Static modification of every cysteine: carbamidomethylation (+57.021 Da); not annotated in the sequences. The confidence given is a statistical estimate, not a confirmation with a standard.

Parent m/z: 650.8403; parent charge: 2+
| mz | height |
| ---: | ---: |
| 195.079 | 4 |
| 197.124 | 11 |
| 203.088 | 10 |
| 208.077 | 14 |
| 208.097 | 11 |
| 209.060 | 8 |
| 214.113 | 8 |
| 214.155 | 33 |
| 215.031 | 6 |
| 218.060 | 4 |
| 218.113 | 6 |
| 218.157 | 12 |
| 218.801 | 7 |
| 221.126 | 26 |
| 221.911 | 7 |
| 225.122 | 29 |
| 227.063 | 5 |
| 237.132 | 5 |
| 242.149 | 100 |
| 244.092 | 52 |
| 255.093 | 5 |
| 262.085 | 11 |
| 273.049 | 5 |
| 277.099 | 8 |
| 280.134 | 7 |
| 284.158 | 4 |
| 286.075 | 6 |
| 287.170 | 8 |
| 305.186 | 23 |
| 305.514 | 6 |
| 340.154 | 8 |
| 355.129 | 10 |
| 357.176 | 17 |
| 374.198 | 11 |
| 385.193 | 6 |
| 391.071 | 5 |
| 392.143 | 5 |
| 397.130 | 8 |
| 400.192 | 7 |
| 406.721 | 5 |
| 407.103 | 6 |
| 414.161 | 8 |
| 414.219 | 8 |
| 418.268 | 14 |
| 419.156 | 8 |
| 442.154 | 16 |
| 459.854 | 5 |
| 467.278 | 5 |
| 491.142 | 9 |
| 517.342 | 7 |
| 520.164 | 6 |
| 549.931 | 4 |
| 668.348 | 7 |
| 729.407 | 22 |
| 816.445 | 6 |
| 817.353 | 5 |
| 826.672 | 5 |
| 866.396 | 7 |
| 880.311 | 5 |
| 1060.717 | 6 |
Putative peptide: LQDQSPDVLSAK, probability 0.99
PTMs: none | Elemental formula: C55H93N15O21 | Theoretical neutral mass: 1299.6670 Da | Precursor mass error: -0.8 ppm | Intensity explained: 48% | Taxon: Felis catus | Neutral mass: 1299.666 Da
Marked peaks:
305.186: y3+
418.268: y4+
517.342: y5+
729.407: y7+
816.445: y8+
242.149: b2+
357.176: b3+
287.170: y3-H2O+
225.122: b2-NH3+
340.154: b3-NH3+
866.396: b8-NH3+
214.155: a2+
244.092: QD internal

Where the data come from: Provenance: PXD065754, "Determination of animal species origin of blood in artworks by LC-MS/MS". Conditions of this sample: extract: tryptic peptide digest. The digest was prepared with trypsin. Mass spectrometer used: timsTOF HT.